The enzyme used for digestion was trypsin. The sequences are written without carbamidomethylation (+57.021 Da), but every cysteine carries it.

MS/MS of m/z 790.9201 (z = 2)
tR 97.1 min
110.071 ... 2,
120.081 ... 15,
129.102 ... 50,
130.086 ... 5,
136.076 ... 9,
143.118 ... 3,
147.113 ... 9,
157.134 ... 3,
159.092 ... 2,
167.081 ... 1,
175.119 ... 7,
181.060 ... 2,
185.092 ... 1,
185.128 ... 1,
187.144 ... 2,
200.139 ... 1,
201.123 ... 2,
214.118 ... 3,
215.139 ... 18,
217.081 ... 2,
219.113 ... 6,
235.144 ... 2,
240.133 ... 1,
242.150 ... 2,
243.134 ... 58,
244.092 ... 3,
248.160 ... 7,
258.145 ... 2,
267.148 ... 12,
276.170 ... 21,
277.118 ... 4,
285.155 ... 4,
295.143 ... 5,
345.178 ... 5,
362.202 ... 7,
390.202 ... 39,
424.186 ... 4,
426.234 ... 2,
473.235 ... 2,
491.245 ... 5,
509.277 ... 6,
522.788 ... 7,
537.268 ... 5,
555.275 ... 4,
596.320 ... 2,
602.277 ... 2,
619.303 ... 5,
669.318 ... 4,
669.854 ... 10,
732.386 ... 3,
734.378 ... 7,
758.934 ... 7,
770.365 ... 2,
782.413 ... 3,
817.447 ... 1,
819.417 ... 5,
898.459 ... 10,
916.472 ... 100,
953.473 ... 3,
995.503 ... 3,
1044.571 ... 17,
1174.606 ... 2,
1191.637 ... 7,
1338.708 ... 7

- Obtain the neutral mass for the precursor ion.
  Using (m/z − 1.00728) × 2, the mass is 1579.826 Da.

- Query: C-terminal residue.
  Lysine [K].

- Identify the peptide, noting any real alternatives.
  IEFFKPSIQENTK - confident, 99%

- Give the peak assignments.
  y8 = 916.472, b2 = 243.134, y1-18 = 129.102, b3 = 390.202, internal FK = 276.170, a2 = 215.139, y9 = 1044.571, imm F = 120.081, internal FF-28 = 267.148, y11^2+ = 669.854, y8-18 = 898.459, y1 = 147.113, y10 = 1191.637, y11 = 1338.708, y2 = 248.160, y9^2+ = 522.788, y3 = 362.202, y12^2+ = 734.378, a4 = 509.277, y5 = 619.303, y4 = 491.245, y7 = 819.417, internal FF = 295.143, y1-17 = 130.086, y3-17 = 345.178, b4 = 537.268, internal EF = 277.118, internal PSIQE = 555.275, internal PSIQEN = 669.318, internal EFF = 424.186, precursor-17^2+ = 782.413, y6 = 732.386, internal EN = 244.092, y10^2+ = 596.320, y10-17 = 1174.606, y4-18 = 473.235, internal SI = 201.123, internal PSIQ = 426.234, y5-17 = 602.277, internal IQ = 242.150, internal PS-18 = 167.081, internal PS = 185.092

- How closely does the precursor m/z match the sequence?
  The error is +0.7 ppm relative to the theoretical m/z of 790.9196.

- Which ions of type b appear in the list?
  b2, b3 and b4.

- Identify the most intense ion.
  That peak, m/z 916.472, is y8: the last 8 residues (PSIQENTK), charge 1+.